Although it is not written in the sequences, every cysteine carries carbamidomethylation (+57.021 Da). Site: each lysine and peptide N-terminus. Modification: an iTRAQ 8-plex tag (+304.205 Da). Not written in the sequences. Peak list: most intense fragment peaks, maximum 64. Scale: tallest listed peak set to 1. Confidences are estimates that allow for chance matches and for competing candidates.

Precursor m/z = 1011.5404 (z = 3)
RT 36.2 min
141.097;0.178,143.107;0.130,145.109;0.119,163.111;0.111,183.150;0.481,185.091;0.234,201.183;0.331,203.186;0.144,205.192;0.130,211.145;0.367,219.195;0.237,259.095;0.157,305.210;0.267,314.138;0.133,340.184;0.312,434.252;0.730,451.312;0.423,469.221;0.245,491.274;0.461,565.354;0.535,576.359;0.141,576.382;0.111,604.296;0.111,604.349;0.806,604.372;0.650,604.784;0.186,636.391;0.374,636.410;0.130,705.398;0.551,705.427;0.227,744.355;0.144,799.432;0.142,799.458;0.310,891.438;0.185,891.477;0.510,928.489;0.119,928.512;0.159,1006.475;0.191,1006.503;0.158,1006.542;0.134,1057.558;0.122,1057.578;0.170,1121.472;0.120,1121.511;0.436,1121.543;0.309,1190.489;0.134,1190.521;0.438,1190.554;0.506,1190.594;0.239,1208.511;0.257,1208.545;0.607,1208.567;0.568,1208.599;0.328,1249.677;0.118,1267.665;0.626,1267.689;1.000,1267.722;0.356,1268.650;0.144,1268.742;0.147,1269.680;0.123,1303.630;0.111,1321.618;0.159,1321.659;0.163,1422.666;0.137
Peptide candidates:
1) EGITGEDDSLTTEIPLEEYANK 99%
Molecular formula: C117[13C]14H210N30[15N]2O49
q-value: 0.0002
Precursor neutral mass: 3031.599 Da
Residues the ladder does not order: G5-E6, T12-I14, P15-L16
Marked peaks:
141.097;0.178 unknown,143.107;0.130 unknown,145.109;0.119 unknown,163.111;0.111 unknown,183.150;0.481 internal IP-CO,185.091;0.234 unknown,201.183;0.331 unknown,203.186;0.144 unknown,205.192;0.130 unknown,211.145;0.367 internal IP,219.195;0.237 unknown,259.095;0.157 unknown,305.210;0.267 intact tag,314.138;0.133 unknown,340.184;0.312 internal EIP,434.252;0.730 b1+,451.312;0.423 y1+,469.221;0.245 unknown,491.274;0.461 b2+,565.354;0.535 y2+,576.359;0.141 a3+,576.382;0.111 unknown,604.296;0.111 unknown,604.349;0.806 unknown,604.372;0.650 b3+,604.784;0.186 unknown,636.391;0.374 y3+,636.410;0.130 unknown,705.398;0.551 b4+,705.427;0.227 unknown,744.355;0.144 unknown,799.432;0.142 unknown,799.458;0.310 y4+,891.438;0.185 unknown,891.477;0.510 b6+,928.489;0.119 unknown,928.512;0.159 y5+,1006.475;0.191 unknown,1006.503;0.158 b7+,1006.542;0.134 unknown,1057.558;0.122 y6+,1057.578;0.170 unknown,1121.472;0.120 unknown,1121.511;0.436 b8+,1121.543;0.309 unknown,1190.489;0.134 unknown,1190.521;0.438 unknown,1190.554;0.506 b9-H2O+,1190.594;0.239 unknown,1208.511;0.257 unknown,1208.545;0.607 unknown,1208.567;0.568 b9+,1208.599;0.328 unknown,1249.677;0.118 y8-H2O+,1267.665;0.626 unknown,1267.689;1.000 y8+,1267.722;0.356 unknown,1268.650;0.144 unknown,1268.742;0.147 unknown,1269.680;0.123 unknown,1303.630;0.111 b10-H2O+,1321.618;0.159 unknown,1321.659;0.163 b10+,1422.666;0.137 b11+

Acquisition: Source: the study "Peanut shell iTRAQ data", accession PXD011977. The sample analysed here came from Arachis hypogaea. Sample conditions: run type: fraction series; material: shell; extract: high-pH reversed-phase peptide fraction; itraq channels: mixed treatment conditions. Cleaved with trypsin. The experiment used TripleTOF 5600 as its mass spectrometer.